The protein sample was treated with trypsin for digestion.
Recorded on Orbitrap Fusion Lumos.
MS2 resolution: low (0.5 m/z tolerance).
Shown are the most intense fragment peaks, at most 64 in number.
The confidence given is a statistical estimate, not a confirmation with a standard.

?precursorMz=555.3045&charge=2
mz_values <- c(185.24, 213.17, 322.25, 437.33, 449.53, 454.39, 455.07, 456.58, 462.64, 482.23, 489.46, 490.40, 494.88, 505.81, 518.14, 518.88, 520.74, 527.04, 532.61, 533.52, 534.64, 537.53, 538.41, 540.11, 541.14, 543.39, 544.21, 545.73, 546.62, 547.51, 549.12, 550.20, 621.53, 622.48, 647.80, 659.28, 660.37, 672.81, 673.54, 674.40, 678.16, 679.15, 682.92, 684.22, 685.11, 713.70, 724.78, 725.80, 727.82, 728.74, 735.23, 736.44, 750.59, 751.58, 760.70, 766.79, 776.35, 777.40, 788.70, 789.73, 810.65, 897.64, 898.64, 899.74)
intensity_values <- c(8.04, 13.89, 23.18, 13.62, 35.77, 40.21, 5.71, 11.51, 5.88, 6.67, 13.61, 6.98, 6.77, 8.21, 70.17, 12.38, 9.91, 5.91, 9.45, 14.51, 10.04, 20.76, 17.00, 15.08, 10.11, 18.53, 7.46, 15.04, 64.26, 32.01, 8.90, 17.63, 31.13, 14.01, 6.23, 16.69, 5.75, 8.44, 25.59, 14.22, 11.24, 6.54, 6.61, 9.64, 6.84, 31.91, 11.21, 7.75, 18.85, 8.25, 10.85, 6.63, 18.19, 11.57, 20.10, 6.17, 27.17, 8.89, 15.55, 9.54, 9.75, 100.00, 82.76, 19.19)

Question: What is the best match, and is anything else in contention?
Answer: VIFEALDFR (99%)

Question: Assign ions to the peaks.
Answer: 322.25: y2; 437.33: y3; 449.53: y7^2+; 489.46: b4; 546.62: p-H2O^2+; 621.53: y5; 622.48: y5 13C; 673.54: b6; 674.40: b6 13C; 750.59: y6; 751.58: y6 13C; 788.70: b7; 789.73: b7 13C; 897.64: y7

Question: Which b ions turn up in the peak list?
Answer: b4, b6 and b7.